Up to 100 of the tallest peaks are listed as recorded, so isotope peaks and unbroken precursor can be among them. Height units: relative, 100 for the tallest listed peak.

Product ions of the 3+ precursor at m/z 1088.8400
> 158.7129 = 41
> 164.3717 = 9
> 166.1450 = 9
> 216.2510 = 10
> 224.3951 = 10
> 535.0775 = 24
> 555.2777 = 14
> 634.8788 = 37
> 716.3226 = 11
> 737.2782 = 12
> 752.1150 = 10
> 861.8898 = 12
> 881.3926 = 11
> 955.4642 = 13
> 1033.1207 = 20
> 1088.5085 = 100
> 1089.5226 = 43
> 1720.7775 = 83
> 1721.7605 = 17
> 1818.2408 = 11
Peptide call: SGAGSSPETKEQNSALPTSSQDEELMEVVEK, probability 0.60; or anything else, probability 0.40
Measured neutral mass: 3263.498 Da
Peak identities: 716.3226 = b15++, 1720.7775 = y15

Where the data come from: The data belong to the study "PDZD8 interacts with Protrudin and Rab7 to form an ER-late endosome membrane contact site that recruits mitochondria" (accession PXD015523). Sample organism: Homo sapiens. Conditions of this sample: strain: HCT116; material: cells; treatment: DSP crosslinking; extract: immunoprecipitation, on-bead tryptic digest. The protein sample was treated with trypsin for digestion. Mass spectrometer used: Q Exactive Plus. Where isotope peaks gave a fragment's charge, it was converted to its singly charged m/z.